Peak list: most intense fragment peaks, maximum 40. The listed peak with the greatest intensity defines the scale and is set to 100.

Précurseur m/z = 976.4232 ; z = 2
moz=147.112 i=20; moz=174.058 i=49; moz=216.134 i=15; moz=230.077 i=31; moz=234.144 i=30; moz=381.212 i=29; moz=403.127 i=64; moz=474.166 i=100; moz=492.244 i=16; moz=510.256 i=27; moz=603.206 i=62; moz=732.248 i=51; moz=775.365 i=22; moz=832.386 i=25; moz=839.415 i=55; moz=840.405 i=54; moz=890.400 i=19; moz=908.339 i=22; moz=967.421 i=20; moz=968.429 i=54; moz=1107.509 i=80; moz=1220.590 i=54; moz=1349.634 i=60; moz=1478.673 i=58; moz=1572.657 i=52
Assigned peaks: 147.112 -> y(1) +K; 234.144 -> y(2) +S; 381.212 -> y(3) +F; 510.256 -> y(4) +E; 839.415 -> y(7) +SLE; 1107.509 -> y(9) +MH; 1220.590 -> y(10) +I; 1349.634 -> y(11) +E; 1478.673 -> y(12) +E; 775.365 -> y(13)^2+ +A; 832.386 -> y(14)^2+ +N; 174.058 -> b(1) +(+42.01)-M; 403.127 -> b(3) +DN; 474.166 -> b(4) +A; 603.206 -> b(5) +E; 732.248 -> b(6) +E; 216.134 -> y(2)-H2O; 492.244 -> y(4)-H2O; 967.421 -> p-H2O^2+; 230.077 -> internal DN
Leading candidate: (+42.01)-MDNAEEIMHSLEEFSK [very high, 99%]
PTMs: acetylation on the N-terminus | Calculated mass: 1950.8339 Da | Error: -1.1 ppm | Bonds covered: 12 of 15 | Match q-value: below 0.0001 | Species: Nezara viridula | Order not fixed by the main ion series: M8-H9, S10-E12

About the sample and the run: The sample was taken from Nezara viridula. Cleavage enzyme: trypsin. Instrument: Q Exactive Plus.